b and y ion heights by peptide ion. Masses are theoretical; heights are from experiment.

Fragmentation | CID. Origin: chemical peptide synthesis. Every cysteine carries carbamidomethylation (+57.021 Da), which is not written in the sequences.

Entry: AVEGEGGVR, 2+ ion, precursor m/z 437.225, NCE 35
171.113  370 "b2"
175.119  50 "y1"
274.187  40 "y2"
300.155  150 "b3"
331.209  90 "y3"
352.172  270 "y7++"
357.177  40 "b4"
388.230  280 "y4"
401.706  60 "y8++"
486.219  140 "b5"
517.273  90 "y5"
543.241  40 "b6"
574.294  529 "y6"
600.262  20 "b7"
699.331  30 "b8"
703.337  999 "y7"

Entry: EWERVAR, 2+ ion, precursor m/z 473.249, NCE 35
175.119  180 "y1"
246.156  120 "y2"
251.166  370 "y4++"
316.129  40 "b2"
345.224  170 "y3"
350.674  10 "b5++"
408.727  999 "y6++"
445.172  40 "b3"
501.326  30 "y4"
601.273  30 "b4"
630.368  10 "y5"
700.341  20 "b5"
771.378  150 "b6"
816.448  20 "y6"

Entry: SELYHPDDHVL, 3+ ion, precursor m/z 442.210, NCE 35
132.102  10 "y1"
217.082  210 "b2"
242.132  20 "y4++"
330.166  30 "b3"
348.172  60 "y6++"
364.174  30 "b6++"
368.229  40 "y3"
416.701  70 "y7++"
498.233  260 "y8++"
547.731  60 "b9++"
554.775  999 "y9++"
597.265  100 "b10++"
619.296  30 "y10++"
630.288  10 "b5"
695.336  30 "y6"

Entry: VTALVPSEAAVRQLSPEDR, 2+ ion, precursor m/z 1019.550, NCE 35
290.146  80 "y2"
385.245  150 "b4"
419.188  10 "y3"
484.313  50 "b5"
516.241  160 "y4"
550.296  30 "y9++"
581.366  10 "b6"
585.815  50 "y10++"
603.273  130 "y5"
621.333  370 "y11++"
685.855  30 "y12++"
716.357  100 "y6"
777.897  400 "y14++"
797.440  20 "b8"
810.459  10 "b16++"
827.431  250 "y15++"
844.416  170 "y7"
868.477  20 "b9"
874.981  20 "b17++"
883.973  80 "y16++"
919.492  150 "y17++"
932.494  20 "b18++"
939.515  30 "b10"
970.016  70 "y18++"
1000.517  40 "y8"
1038.583  20 "b11"
1099.585  20 "y9"
1170.623  10 "y10"
1194.684  180 "b12"
1241.660  40 "y11"
1322.743  80 "b13"
1435.827  140 "b14"
1522.859  210 "b15"
1554.787  120 "y14"
1619.911  20 "b16"
1748.954  460 "b17"
1766.940  30 "y16"
1863.981  999 "b18"

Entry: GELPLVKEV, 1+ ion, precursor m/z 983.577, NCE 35
300.155  10 "b3"
375.224  150 "y3"
397.208  30 "b4"
474.292  100 "y4"
510.292  100 "b5"
609.361  749 "b6"
684.429  669 "y6"
737.456  50 "b7"
797.513  470 "y7"
866.498  999 "b8"

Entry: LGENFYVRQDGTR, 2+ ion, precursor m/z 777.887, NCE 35
333.188  490 "y3"
414.198  10 "b4"
448.215  30 "y4"
497.757  30 "y8++"
561.267  10 "b5"
571.291  30 "y9++"
576.274  70 "y5"
628.313  490 "y10++"
690.831  10 "b12++"
692.834  30 "y11++"
721.345  30 "y12++"
724.330  10 "b6"
979.500  70 "b8"
1107.558  40 "b9"
1222.585  999 "b10"
1279.607  10 "b11"
1380.654  50 "b12"

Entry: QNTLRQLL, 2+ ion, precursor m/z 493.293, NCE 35
243.109  95 "b2"
245.186  95 "y2"
371.204  143 "b6++"
373.245  48 "y3"
427.746  999 "b7++"
529.346  333 "y4"
613.342  95 "b5"
642.430  143 "y5"
741.400  143 "b6"
743.477  238 "y6"
854.484  48 "b7"

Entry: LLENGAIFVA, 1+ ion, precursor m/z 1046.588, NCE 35
356.218  20 "b3"
449.276  20 "y4"
470.261  30 "b4"
520.313  20 "y5"
598.320  150 "b6"
691.377  20 "y7"
711.404  350 "b7"
820.420  60 "y8"
858.472  350 "b8"
957.540  999 "b9"

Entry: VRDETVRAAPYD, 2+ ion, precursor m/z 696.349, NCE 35
256.177  121 "b2"
297.108  86 "y2"
371.204  241 "b3"
394.161  379 "y3"
396.206  17 "y7++"
428.735  293 "b7++"
446.730  52 "y8++"
464.254  121 "b8++"
465.198  86 "y4"
500.246  740 "b4"
536.235  86 "y5"
548.299  172 "b10++"
568.765  34 "y10++"
601.294  172 "b5"
629.831  999 "b11++"
646.815  276 "y11++"
700.362  17 "b6"
791.405  121 "y7"
856.464  69 "b7"
892.452  413 "y8"
927.501  17 "b8"
998.538  34 "b9"
1021.495  362 "y9"
1136.522  655 "y10"